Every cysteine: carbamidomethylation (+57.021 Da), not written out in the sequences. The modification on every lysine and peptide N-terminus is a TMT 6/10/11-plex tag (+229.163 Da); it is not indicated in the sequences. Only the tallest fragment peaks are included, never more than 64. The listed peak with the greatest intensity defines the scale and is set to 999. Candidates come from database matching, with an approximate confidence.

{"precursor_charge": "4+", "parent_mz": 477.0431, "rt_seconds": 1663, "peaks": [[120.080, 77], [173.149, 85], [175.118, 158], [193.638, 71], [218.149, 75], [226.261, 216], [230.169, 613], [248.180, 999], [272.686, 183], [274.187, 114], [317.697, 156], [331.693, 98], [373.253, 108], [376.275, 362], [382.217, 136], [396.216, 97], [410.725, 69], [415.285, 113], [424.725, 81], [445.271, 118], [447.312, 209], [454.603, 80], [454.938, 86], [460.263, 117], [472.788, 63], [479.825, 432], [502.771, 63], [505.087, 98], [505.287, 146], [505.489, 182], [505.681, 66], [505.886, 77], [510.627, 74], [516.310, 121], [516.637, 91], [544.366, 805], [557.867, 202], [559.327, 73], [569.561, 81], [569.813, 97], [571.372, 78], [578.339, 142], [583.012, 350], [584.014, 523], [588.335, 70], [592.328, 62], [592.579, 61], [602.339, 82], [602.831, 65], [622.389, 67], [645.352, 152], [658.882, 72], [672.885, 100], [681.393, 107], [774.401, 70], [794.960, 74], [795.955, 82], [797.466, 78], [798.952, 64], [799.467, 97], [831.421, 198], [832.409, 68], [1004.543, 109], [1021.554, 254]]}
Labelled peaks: 376.275 -> y1 +K; 447.312 -> y2 +A; 544.366 -> y3 +P; 272.686 -> y3²⁺; 479.825 -> y5²⁺ +GK; 557.867 -> y7²⁺ +GV; 622.389 -> y8²⁺ +E; 193.638 -> b1²⁺ +R; 331.693 -> b3²⁺ +FE; 396.216 -> b4²⁺ +E; 424.725 -> b5²⁺ +G; 1004.543 -> b7 +VG; 502.771 -> b7²⁺; 681.393 -> b8²⁺ +K; 454.603 -> b8³⁺; 510.627 -> b10³⁺ +PA; 516.310 -> b2-NH3; 645.352 -> b3-NH3; 774.401 -> b4-NH3; 831.421 -> b5-NH3; 672.885 -> b8-NH3²⁺; 472.788 -> prec-NH3⁴⁺; 571.372 -> internal GVGK; 120.080 -> Imm-F; 230.169 -> cleaved tag; 454.938 -> b8³⁺ iso1
Possible identities:
- RFEEGVGKPAK [confident]
Intensity explained: 45%
Backbone bonds with an ion: 9 of 10
Protein match: Exocyst complex component 8 (EXOC8, Q8IYI6)
Residues: 692-702
Protein's organism: Homo sapiens
Neutral mass: 1904.143 Da

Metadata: Organism of origin: Homo sapiens. Sample details: strain: SaOS-2; material: osteosarcoma cells; tmt mix: MST4 overexpression and empty vector control, three replicates each. The peptides come from proteins digested with trypsin. Spectra were acquired by HCD fragmentation; the instrument was Orbitrap Fusion.